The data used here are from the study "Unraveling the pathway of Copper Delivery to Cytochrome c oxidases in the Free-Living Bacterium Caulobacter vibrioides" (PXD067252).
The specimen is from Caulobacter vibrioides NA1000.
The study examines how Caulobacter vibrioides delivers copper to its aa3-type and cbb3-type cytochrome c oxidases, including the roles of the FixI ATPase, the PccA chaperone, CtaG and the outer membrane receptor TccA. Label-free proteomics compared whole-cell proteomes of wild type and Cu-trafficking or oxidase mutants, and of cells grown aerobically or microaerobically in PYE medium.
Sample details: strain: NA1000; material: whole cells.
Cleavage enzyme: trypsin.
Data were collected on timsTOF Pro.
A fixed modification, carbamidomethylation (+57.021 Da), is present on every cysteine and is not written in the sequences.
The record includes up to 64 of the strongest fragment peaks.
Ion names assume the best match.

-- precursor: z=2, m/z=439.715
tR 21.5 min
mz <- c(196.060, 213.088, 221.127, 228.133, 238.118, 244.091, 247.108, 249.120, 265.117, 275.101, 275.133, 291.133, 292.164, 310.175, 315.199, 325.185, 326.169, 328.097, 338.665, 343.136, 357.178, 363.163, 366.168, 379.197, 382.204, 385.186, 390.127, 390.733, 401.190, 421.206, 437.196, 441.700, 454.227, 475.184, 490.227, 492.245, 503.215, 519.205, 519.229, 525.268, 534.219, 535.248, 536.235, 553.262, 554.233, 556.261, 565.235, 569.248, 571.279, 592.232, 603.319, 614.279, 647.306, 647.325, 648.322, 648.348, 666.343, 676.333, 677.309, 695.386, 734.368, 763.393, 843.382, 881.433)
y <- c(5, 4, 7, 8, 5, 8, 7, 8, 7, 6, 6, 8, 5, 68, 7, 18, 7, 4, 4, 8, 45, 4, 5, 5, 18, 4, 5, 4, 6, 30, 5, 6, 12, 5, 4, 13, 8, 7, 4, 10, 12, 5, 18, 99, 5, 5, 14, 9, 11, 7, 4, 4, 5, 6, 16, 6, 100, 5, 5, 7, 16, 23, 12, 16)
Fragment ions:
y2 +YK: 310.175
y4 +NE: 553.262
y5 +L: 666.343
y6 +P: 763.393
y6^2+: 382.204
b2 +DP: 213.088
b3 +L: 326.169
b5 +NE: 569.248
y2-H2O: 292.164
y3-H2O: 421.206
y4-H2O: 535.248
y4-NH3: 536.235
y5-H2O: 648.348
LN internal: 228.133
NE internal: 244.091
PLN internal: 325.185
LNE internal: 357.178
PLNE internal: 454.227
Peptide: DPLNEYK 0.90
Monoisotopic mass: 877.4181 Da; Share of listed intensity explained: 60%; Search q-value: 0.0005; Protein: Protein translocase subunit SecA (secA, B8H392); Protein positions: 809-815; Order not shown by the fragments: N4-E5, Y6-K7